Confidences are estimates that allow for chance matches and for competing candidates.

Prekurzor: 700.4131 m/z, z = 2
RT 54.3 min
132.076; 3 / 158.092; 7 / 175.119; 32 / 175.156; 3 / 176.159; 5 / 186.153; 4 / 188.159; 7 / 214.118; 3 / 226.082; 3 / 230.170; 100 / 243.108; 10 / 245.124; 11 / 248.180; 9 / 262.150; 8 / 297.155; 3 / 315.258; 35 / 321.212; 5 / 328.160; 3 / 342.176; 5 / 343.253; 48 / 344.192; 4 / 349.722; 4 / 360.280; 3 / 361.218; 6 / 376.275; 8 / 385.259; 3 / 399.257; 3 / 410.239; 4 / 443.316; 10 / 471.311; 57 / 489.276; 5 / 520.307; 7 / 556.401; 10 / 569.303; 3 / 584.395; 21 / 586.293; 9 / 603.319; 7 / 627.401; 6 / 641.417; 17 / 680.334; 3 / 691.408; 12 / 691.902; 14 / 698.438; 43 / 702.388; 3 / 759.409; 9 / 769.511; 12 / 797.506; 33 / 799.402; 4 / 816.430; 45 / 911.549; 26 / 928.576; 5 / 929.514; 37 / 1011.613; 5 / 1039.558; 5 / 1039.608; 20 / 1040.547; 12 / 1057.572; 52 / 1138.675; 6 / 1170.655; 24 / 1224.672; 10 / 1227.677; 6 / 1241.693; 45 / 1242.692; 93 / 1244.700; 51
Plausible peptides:
  (+229.16)-LQLGGVNQVSR 99%
Molecular formula: C57[13C]4H107N18[15N]O18
Matched intensity: 70%
Bonds covered: 10 of 10
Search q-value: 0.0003
Observed mass: 1398.812 Da
Peak assignments: 175.119 is y1, 262.150 is y2, 361.218 is y3, 489.276 is y4, 603.319 is y5, 702.388 is y6, 759.409 is y7, 816.430 is y8, 929.514 is y9, 1057.572 is y10, 343.253 is b1, 471.311 is b2, 584.395 is b3, 641.417 is b4, 698.438 is b5, 797.506 is b6, 911.549 is b7, 1039.608 is b8, 1138.675 is b9, 158.092 is y1-NH3, 245.124 is y2-NH3, 344.192 is y3-NH3, 586.293 is y5-NH3, 799.402 is y8-NH3, 1039.558 is y10-H2O, 1040.547 is y10-NH3, 315.258 is a1, 443.316 is a2, 556.401 is a3, 769.511 is a6, 1011.613 is a8, 691.408 is prec-H2O²⁺, 691.902 is prec-NH3²⁺, 214.118 is internal-VN, 243.108 is internal-NQ, 328.160 is internal-GGVN, 342.176 is internal-VNQ, 230.170 is intact tag

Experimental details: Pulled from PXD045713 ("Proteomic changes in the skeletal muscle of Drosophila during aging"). Origin (species): Drosophila melanogaster. Conditions of this sample: run type: fraction series; strain: w1118; material: thorax (skeletal muscle), male; mixed conditions: age 1 week and 8 weeks; fraction: 3. Enzyme used for proteolysis: trypsin. MS/MS on Orbitrap Fusion, fragmentation by HCD.